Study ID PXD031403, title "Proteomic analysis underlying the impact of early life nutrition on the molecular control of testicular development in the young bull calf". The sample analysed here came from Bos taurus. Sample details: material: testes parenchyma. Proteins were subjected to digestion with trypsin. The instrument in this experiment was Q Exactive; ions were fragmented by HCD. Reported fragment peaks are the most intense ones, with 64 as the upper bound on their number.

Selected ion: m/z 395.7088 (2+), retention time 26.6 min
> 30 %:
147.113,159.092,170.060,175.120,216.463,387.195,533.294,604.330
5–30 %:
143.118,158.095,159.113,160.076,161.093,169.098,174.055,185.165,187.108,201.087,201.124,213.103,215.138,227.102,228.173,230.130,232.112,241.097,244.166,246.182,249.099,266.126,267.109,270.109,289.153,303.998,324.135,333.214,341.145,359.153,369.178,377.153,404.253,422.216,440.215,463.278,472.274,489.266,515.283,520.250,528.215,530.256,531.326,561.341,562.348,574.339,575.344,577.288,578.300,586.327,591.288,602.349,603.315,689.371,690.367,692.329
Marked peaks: {"y1": 147.113, "y2": 246.182, "y3": 333.214, "y4": 404.253, "y5": 533.294, "y6": 604.330, "y2-H2O": 228.173, "y5-H2O": 515.283, "y6-H2O": 586.327, "a2": 230.130, "precursor-NH3(2+)": 387.195, "imm(W)": 159.092}
Interpretation: WAEASVK (confident, 99%)
Mods: none
Chemical formula: C36H55N9O11
Theoretical neutral mass: 789.4021 Da
Intensity explained: 40%
Bond coverage: 6 of 6
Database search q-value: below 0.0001
Protein: Intraflagellar transport protein 43 homolog (IFT43, Q2TBN9)
Species: Bos taurus
Precursor neutral mass: 789.403 Da
Residues the ladder does not order: none